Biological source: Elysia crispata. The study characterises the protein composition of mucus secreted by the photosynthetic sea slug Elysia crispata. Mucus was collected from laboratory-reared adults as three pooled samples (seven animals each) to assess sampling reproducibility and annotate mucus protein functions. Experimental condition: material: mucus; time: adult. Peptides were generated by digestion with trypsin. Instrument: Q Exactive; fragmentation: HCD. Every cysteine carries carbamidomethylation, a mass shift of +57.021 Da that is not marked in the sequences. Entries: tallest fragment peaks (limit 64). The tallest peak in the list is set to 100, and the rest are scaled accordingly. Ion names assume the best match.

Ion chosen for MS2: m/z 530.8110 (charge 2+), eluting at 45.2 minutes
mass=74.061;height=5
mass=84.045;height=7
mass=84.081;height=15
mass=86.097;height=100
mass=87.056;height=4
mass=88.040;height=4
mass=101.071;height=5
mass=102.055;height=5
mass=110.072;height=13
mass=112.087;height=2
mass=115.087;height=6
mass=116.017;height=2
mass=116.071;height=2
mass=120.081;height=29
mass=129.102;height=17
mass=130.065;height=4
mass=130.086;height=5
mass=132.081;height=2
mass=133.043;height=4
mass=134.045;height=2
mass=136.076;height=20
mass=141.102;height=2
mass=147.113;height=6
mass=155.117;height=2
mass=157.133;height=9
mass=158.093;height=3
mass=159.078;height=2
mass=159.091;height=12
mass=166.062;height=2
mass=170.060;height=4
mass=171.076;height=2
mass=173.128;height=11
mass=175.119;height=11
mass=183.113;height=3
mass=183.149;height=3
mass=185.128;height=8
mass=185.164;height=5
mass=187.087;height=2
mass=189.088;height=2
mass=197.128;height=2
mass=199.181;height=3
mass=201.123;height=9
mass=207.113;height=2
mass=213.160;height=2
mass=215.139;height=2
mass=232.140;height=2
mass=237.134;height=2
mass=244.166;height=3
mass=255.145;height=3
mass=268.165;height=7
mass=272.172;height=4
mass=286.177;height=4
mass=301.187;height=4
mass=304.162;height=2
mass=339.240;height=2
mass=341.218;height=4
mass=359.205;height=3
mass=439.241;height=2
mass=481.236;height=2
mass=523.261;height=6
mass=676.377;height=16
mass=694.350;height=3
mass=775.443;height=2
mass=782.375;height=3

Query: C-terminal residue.
R, arginine.

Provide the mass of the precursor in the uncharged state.
1059.607 Da; that is (m/z − 1.00728) times 2.

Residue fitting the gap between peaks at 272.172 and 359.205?
Observed 87.033, residue mass 87.032, matched to serine (S).

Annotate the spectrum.
175.119 [y1 +R], 272.172 [y2 +P], 359.205 [y3 +S], 676.377 [y6 +FGI], 775.443 [y7 +V], 185.128 [b2 +LA], 286.177 [b3 +T], 158.093 [y1-NH3], 255.145 [y2-NH3], 268.165 [b3-H2O], 157.133 [a2], 173.128 [int TV-CO], 183.113 [int TV-H2O], 201.123 [int TV], 74.061 [imm T], 86.097 [imm L/I], 112.087 [imm R-NH3], 120.081 [imm F]

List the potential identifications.
LATVFGISPR
P(correct): 99%
Close rivals: n/a